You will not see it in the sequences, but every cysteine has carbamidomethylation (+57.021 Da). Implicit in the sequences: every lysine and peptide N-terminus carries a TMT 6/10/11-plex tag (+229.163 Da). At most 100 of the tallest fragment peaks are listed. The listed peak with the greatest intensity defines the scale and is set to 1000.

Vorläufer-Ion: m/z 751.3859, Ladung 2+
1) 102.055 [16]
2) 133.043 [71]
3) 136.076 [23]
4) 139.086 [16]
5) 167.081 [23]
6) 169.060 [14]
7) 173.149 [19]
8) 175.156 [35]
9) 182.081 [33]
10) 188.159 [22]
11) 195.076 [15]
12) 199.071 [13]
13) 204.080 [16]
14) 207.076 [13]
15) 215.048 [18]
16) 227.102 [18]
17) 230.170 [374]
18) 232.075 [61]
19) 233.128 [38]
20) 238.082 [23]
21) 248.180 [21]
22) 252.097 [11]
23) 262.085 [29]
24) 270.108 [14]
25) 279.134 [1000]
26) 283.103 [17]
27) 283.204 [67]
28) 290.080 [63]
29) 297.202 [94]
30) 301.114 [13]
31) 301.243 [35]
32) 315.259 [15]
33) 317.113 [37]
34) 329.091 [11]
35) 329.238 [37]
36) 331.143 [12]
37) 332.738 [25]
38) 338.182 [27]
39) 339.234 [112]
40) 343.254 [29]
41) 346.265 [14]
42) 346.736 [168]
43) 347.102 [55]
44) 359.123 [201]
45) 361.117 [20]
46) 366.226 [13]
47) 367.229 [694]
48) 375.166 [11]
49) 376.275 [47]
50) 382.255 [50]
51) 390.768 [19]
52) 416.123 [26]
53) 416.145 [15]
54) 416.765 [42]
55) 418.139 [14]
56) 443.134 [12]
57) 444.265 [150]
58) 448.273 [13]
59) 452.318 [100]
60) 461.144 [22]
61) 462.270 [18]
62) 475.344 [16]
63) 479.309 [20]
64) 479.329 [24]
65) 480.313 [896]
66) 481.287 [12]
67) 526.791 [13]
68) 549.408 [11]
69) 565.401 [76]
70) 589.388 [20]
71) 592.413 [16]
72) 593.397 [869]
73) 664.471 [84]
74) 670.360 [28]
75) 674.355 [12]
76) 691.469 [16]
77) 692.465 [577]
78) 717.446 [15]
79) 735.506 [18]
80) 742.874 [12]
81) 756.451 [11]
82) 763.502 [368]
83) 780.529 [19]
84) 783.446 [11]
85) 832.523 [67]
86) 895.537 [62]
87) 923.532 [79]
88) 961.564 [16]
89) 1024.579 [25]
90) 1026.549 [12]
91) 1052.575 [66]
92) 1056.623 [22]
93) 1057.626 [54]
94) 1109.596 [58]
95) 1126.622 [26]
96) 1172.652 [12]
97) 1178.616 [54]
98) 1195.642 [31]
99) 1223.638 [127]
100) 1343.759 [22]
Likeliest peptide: HIIVACEGNPY
Confidence: very strong, 99%
Mods: only the fixed ones; Elemental formula: C64[13C]4H105N16[15N]O19S; Monoisotopic mass: 1500.7598 Da; Mass error: -1.7 ppm; Measured neutral mass: 1500.757 Da; Residues whose order the peaks leave open: none
Assigned peaks: immonium E 102.055, immonium C(cam) 133.043, immonium Y 136.076, y(1) 182.081, internal-AC-CO 204.080, whole tag 230.170, internal-AC 232.075, internal-CE-CO 262.085, y(2) 279.134, internal-EGN-H2O 283.103, internal-CE 290.080, internal-EGN 301.114, internal-CEG-H2O 329.091, internal-VAC 331.143, a(1) 339.234, internal-CEG 347.102, internal-ACE 361.117, b(1) 367.229, y(3)-H2O 375.166, b(5)++ 382.255, internal-ACEG 418.139, a(2) 452.318, internal-CEGN 461.144, b(6)++ 462.270, b(2) 480.313, b(7)++ 526.791, a(3) 565.401, b(3) 593.397, a(4) 664.471, b(4) 692.465, a(5) 735.506, precursor-NH3++ 742.874, b(5) 763.502, a(6) 895.537, b(6) 923.532, a(7) 1024.579, b(7) 1052.575, b(8) 1109.596, a(9) 1195.642, b(9) 1223.638

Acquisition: Sample organism: Mus musculus. Conditions of this sample: strain: C57BL/6J; genotype: wild type. Enzymatic digestion was performed using trypsin. The spectra were recorded on Orbitrap Fusion Lumos.